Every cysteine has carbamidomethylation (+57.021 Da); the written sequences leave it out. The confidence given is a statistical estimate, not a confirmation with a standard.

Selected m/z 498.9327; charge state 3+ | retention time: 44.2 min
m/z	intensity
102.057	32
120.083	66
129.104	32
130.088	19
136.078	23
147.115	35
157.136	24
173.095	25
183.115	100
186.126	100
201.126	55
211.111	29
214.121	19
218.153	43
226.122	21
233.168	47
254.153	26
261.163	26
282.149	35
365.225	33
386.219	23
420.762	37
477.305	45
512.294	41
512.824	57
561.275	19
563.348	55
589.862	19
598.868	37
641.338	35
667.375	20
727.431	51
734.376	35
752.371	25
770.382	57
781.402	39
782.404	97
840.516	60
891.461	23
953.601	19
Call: LFILCNPHNPGGR
Posterior probability: 0.90
Modifications: only the fixed ones; Explained intensity: 14%; Backbone bonds with an ion: 4 of 12; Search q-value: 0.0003; Observed mass: 1493.776 Da; Stretches of unproven order: L1-F2, L4-N6, P7-N9, P10-R13
Peaks accounted for:
| m/z | ion |
|---|---|
| 120.083 | imm F |
| 233.168 | a2 |
| 734.376 | y7 |
| 261.163 | b2 |
| 386.219 | y4 |
| 561.275 | y10++ |

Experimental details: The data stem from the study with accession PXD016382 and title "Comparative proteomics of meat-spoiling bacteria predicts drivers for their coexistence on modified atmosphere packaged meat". Experimental condition: material: bacterial cells; medium: meat simulation medium; time: exponential growth phase. The proteins had been digested by trypsin. Setup: Q Exactive HF-X, HCD.